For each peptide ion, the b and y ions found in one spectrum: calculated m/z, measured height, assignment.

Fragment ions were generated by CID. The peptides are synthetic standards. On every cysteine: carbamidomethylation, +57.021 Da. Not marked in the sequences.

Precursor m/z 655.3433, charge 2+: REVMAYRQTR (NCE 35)
[
286.151[1%] (b2)
404.225[2%] (y3)
512.771[2%] (y8²⁺)
560.326[2%] (y4)
568.287[10%] (b9²⁺)
577.293[100%] (y9²⁺)
750.360[1%] (b6)
906.461[3%] (b7)
1024.536[2%] (y8)
1135.568[1%] (b9)
1153.578[3%] (y9)
]

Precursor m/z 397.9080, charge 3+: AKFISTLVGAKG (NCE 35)
[
200.139[4%] (b2)
216.134[18%] (y5²⁺)
272.676[6%] (y6²⁺)
275.171[3%] (y3)
323.200[2%] (y7²⁺)
324.689[1%] (b6²⁺)
332.193[71%] (y4)
381.231[23%] (b7²⁺)
431.261[100%] (y5)
459.276[4%] (b9²⁺)
460.292[4%] (b4)
496.792[2%] (y10²⁺)
544.345[3%] (y6)
547.324[2%] (b5)
558.842[5%] (b11²⁺)
648.372[7%] (b6)
732.425[4%] (y8)
761.456[15%] (b7)
]

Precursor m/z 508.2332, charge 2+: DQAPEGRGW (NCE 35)
[
205.097[7%] (y1)
244.093[48%] (b2)
262.119[2%] (y2)
315.130[44%] (b3)
351.172[10%] (y6²⁺)
386.690[9%] (y7²⁺)
406.188[2%] (b8²⁺)
475.241[6%] (y4)
541.225[3%] (b5)
604.284[3%] (y5)
701.337[100%] (y6)
754.348[4%] (b7)
772.374[36%] (y7)
811.369[3%] (b8)
]

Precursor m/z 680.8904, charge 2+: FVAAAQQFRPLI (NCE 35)
[
245.186[3%] (y2)
247.144[6%] (b2)
318.181[5%] (b3)
342.239[38%] (y3)
389.218[5%] (b4)
451.266[1%] (y7²⁺)
460.255[8%] (b5)
486.785[7%] (y8²⁺)
498.340[35%] (y4)
510.275[9%] (b9²⁺)
522.303[2%] (y9²⁺)
557.822[18%] (y10²⁺)
558.801[7%] (b10²⁺)
588.314[8%] (b6)
607.356[18%] (y11²⁺)
615.343[20%] (b11²⁺)
645.408[39%] (y5)
716.373[17%] (b7)
773.467[23%] (y6)
863.441[23%] (b8)
901.525[23%] (y7)
972.562[17%] (y8)
1019.542[100%] (b9)
1043.600[11%] (y9)
1114.637[14%] (y10)
1116.595[1%] (b10)
1213.705[2%] (y11)
]

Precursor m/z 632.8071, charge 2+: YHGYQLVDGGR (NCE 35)
[
289.162[15%] (y3)
301.130[42%] (b2)
358.151[6%] (b3)
404.189[6%] (y4)
503.257[8%] (y5)
521.214[4%] (b4)
551.275[27%] (y10²⁺)
649.273[4%] (b5)
744.400[10%] (y7)
762.357[6%] (b6)
861.425[6%] (b7)
907.463[10%] (y8)
964.485[100%] (y9)
976.452[15%] (b8)
]

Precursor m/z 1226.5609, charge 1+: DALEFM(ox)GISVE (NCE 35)
[
447.245[1%] (y4)
576.266[4%] (b5)
651.302[7%] (y6)
723.302[8%] (b6)
780.323[7%] (b7)
798.370[4%] (y7)
893.407[100%] (b8)
927.413[4%] (y8)
980.439[16%] (b9)
1040.497[3%] (y9)
1079.508[53%] (b10)
]